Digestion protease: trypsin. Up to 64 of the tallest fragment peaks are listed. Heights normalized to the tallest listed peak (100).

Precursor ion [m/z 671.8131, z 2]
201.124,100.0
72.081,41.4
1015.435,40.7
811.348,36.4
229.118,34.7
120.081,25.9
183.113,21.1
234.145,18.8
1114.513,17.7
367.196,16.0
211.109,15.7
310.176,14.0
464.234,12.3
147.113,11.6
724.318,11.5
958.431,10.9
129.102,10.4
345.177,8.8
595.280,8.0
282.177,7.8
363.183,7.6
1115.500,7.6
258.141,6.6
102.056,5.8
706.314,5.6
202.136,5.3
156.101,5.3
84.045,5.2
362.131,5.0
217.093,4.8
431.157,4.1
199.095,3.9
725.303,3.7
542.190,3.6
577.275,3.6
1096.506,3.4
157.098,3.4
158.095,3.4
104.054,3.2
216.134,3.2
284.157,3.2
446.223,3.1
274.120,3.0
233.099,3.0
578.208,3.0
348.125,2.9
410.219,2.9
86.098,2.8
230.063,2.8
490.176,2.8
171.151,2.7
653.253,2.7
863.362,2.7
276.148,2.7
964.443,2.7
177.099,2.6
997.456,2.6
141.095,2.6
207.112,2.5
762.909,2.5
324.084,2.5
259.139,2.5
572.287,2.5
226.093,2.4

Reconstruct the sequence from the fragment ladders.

The neutral mass of the precursor (m/z 671.8131, 2+) is 1341.612 Da.

y ladder as read from the C-terminus, with water plus a proton (19.018) as the base:
y1 147.113: +128.095 = K
y2 234.145: +87.032 = S
y3 363.183: +129.038 = E
y4 464.234: +101.051 = T
y5 595.280: +131.046 = M
y6 724.318: +129.038 = E
y7 811.348: +87.030 = S
y8 958.431: +147.083 = F
y9 1015.435: +57.004 = G
y10 1114.513: +99.078 = V
Delta (MH+ - last y): 228.11 = a gap that may be D + L/I, or E + V, or M + P (this step gives no order)

Sequence with mass gaps: {228.11}VGFSEMTESK.

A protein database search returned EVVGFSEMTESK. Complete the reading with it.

228.11 Da is EV, whose residues add up to 228.111.
Peptide mass: 1341.612 Da (calculated).

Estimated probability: 99%
Annotated peaks:
ion	m/z
imm(V)	72.081
imm(E-H2O)	84.045
a1	102.056
imm(M)	104.054
imm(F)	120.081
y1-H2O	129.102
y1	147.113
VG internal	157.098
a2	201.124
b2-H2O	211.109
y2-H2O	216.134
b2	229.118
MT internal	233.099
y2	234.145
b3-H2O	310.176
y3-H2O	345.177
SEM internal	348.125
y3	363.183
b4-H2O	367.196
y4-H2O	446.223
y4	464.234
y5-H2O	577.275
y5	595.280
y6-H2O	706.314
y6	724.318
y7	811.348
y8	958.431
y9	1015.435
y10-H2O	1096.506
y10	1114.513
y10 iso1	1115.500